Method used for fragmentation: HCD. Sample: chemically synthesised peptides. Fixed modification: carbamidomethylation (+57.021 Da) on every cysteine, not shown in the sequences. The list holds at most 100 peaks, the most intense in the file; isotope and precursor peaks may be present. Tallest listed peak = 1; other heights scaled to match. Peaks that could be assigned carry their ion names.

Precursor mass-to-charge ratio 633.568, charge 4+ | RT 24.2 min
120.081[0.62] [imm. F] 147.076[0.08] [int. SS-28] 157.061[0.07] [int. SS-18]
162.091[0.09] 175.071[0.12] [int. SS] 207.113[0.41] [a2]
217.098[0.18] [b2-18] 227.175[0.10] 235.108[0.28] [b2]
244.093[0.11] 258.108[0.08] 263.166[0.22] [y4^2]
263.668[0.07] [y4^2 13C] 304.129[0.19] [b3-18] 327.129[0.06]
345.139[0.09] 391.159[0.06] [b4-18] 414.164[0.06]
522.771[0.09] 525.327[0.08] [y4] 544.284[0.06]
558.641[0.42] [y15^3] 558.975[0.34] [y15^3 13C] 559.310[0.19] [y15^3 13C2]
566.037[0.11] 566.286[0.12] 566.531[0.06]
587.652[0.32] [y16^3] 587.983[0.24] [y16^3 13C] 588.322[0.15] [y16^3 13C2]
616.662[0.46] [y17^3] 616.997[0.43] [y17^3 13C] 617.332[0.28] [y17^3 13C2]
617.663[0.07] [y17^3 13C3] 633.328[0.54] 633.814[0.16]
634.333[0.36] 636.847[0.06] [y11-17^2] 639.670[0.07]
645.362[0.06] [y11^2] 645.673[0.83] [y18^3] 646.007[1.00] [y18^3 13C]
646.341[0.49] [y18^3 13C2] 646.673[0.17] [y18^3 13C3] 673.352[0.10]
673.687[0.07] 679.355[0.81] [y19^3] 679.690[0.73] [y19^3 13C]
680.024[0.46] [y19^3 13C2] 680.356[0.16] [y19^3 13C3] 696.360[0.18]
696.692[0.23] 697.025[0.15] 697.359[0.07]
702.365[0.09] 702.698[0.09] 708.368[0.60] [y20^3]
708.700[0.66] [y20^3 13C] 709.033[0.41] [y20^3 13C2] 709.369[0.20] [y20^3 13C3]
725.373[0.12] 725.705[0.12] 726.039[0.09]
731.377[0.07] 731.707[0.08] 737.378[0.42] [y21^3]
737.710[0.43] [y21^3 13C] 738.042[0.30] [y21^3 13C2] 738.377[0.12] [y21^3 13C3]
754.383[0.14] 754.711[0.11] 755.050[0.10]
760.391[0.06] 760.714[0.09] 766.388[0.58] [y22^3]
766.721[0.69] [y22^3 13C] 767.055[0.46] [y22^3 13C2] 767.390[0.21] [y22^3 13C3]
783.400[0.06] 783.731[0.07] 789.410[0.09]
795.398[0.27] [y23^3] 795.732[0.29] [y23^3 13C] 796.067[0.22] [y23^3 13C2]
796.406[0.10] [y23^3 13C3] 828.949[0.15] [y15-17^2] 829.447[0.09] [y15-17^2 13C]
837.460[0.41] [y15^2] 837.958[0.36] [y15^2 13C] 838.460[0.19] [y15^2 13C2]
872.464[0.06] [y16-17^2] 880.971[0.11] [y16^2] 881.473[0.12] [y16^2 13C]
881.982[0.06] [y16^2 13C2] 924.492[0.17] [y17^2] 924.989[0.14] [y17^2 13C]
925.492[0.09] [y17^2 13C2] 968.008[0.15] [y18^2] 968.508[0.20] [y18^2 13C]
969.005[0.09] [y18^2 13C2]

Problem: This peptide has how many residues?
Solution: 24 amino acid residues.

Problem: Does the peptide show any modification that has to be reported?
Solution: None to report.

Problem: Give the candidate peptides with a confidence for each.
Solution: FSSSSTSSSPSSLPRTPTPDRPPR
How sure: confident, 99%